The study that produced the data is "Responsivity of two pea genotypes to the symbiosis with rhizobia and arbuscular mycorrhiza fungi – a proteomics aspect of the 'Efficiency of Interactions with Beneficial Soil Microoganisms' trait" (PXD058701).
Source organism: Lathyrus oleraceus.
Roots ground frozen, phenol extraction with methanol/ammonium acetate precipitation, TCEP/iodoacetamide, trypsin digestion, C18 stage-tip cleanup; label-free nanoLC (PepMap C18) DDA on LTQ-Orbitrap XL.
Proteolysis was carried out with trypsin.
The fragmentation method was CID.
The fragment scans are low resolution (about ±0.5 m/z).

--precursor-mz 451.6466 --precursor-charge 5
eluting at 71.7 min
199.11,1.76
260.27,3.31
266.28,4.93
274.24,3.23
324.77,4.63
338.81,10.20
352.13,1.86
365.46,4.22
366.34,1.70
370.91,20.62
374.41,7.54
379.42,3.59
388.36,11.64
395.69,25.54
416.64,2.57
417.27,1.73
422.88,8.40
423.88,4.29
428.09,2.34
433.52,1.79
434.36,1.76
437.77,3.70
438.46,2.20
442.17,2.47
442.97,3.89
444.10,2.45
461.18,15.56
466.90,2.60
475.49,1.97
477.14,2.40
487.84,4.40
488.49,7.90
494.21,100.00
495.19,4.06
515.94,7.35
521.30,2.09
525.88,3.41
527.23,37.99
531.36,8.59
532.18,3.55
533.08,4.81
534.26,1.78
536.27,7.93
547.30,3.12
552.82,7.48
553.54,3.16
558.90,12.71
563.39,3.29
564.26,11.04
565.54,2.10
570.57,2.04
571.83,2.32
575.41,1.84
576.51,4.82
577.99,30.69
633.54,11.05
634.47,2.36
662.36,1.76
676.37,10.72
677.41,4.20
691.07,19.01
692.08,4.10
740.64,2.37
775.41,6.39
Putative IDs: {"IKSAFEVVDNSPHSLVPMRK": "99%"}
Chemical formula: C100H164N28O29S
Theoretical neutral mass: 2253.1940 Da
Error: +1.2 ppm
Matched intensity: 51%
Backbone bonds with an ion: 7 of 19
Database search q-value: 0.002
Precursor neutral mass: 2253.197 Da
Fragment ions:
b6^2+ 338.81
b7^2+ 388.36
y11^3+ 422.88
y12^3+ 461.18
y13^3+ 494.21
y14^3+ 527.23
y4 531.36
y4 isotope 532.18
b5 547.30
y10^2+ 576.51
y11^2+ 633.54
b6 676.37
b6 isotope 677.41
y12^2+ 691.07
b7 775.41